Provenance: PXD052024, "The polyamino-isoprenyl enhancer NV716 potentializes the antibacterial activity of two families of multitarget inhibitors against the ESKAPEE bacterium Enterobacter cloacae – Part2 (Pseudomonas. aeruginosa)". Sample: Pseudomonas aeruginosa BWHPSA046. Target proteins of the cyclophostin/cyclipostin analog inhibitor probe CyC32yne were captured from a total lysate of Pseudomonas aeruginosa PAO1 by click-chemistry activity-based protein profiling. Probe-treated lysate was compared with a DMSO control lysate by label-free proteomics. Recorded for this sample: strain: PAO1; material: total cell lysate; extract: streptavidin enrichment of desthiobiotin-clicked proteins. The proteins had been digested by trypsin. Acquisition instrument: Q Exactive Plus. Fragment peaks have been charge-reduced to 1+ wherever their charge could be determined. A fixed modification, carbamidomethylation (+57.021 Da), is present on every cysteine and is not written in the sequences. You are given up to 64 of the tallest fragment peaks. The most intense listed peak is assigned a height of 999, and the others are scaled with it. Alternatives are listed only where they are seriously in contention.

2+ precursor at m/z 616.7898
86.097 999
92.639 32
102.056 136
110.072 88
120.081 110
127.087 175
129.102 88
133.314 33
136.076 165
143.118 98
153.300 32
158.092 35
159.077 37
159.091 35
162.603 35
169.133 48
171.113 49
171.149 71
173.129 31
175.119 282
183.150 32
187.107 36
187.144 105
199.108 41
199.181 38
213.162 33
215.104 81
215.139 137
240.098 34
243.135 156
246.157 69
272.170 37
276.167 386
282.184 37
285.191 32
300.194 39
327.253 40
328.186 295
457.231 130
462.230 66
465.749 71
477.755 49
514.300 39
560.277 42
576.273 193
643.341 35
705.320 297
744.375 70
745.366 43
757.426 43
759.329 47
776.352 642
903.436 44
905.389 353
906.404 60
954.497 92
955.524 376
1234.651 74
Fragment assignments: {"175.119": "y1+ +R", "462.230": "y4+ +SAE", "576.273": "y5+ +N", "705.320": "y6+ +E", "776.352": "y7+ +A", "905.389": "y8+ +E", "215.104": "b2+ +(fo)-SV", "328.186": "b3+ +L", "457.231": "b4+ +E", "158.092": "y1-NH3+", "759.329": "y7-NH3+", "187.107": "a2+", "300.194": "a3+", "159.077": "internal-SA", "215.139": "internal-LE-CO", "243.135": "internal-LE", "86.097": "imm L/I", "102.056": "imm E"}
First choice: (fo)-SVLEAENSAER, 0.85; S(fo)VLEAENSAER, 0.05
Mods: formylation on the N-terminus; Formula: C49H81N15O22; Calculated monoisotopic mass: 1231.5681 Da; Explained intensity: 57%; Bond coverage: 7 of 10; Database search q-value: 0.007; Source protein: Small ribosomal subunit protein bS1 (rpsA, Q9HZ71); Location: 172-182; Precursor neutral mass: 1231.565 Da